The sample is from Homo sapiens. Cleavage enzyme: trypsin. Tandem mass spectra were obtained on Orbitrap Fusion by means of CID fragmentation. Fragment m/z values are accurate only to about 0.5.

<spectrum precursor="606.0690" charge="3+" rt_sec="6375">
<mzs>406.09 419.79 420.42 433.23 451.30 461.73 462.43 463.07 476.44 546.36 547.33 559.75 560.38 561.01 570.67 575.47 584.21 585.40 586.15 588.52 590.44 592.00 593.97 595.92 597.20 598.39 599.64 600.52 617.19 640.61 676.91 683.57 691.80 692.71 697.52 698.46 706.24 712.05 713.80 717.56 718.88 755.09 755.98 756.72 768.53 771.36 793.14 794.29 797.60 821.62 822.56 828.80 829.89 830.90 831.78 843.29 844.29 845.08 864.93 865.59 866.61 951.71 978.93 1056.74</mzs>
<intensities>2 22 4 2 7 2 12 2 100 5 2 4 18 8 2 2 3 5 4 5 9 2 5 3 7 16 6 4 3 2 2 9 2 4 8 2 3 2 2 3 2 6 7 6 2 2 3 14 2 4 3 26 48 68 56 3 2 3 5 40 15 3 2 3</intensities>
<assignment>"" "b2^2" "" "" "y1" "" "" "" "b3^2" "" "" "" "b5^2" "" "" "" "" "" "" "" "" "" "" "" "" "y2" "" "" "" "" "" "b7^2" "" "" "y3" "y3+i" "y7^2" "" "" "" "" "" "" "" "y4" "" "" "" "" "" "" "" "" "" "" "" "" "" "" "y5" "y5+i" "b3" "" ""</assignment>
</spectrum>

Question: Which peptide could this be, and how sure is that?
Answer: (tmtpro)-TK(tmtpro)IPAVFK(tmtpro) (99%)

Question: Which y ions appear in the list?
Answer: y1, y2, y3, y4, y5 and y7.

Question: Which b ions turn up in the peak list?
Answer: b2, b3, b5 and b7.

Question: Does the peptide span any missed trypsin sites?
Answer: Yes, 1; the enzyme did not cut after K2.